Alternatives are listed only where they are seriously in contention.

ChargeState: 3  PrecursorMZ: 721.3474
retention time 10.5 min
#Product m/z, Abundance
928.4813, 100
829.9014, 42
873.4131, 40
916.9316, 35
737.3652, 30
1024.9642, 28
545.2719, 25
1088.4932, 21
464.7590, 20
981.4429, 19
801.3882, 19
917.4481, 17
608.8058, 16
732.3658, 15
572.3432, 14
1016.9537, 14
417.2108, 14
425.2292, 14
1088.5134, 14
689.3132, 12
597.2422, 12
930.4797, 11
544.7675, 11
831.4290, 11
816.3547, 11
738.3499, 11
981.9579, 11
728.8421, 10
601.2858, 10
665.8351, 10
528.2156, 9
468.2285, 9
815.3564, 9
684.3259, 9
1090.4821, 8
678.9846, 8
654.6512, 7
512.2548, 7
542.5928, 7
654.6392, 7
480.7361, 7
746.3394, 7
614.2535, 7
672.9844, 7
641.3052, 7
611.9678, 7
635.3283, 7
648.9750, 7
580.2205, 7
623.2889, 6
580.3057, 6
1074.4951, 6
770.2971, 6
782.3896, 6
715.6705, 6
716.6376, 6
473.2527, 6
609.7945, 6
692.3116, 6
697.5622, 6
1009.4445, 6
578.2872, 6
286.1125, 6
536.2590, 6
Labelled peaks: 928.4813 = y7 | 829.9014 = y14 2+ | 873.4131 = y15 2+ | 916.9316 = y16 2+ | 737.3652 = y12 2+ | 1024.9642 = y18 2+ | 981.4429 = y17 2+ | 801.3882 = y13 2+ | 732.3658 = y5 | 1088.5134 = y8 | 689.3132 = b7 | 544.7675 = y8 2+ | 831.4290 = y6 | 728.8421 = y12-NH3 2+ | 815.3564 = b9-H2O | 654.6392 = y17 3+ | 746.3394 = b8 | 1074.4951 = b11 | 715.6705 = parent-NH3 3+
Ranked matches:
#1 LSESSGQGSIQC(cam)PVC(cam)LHFR [99%]
Modifications: carbamidomethylation on C12 and carbamidomethylation on C15
Chemical formula: C90H144N28O30S2
Calculated monoisotopic mass: 2161.0045 Da
Intensity explained: 50%
Cleavages seen: 12 of 18
Source protein: Ly6/PLAUR domain containing 11 (Lypd11, Q8CFJ5)
Protein positions: 77-95
Precursor neutral mass: 2161.020 Da

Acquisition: The sample comes from Mus musculus. The peptides result from digestion with trypsin.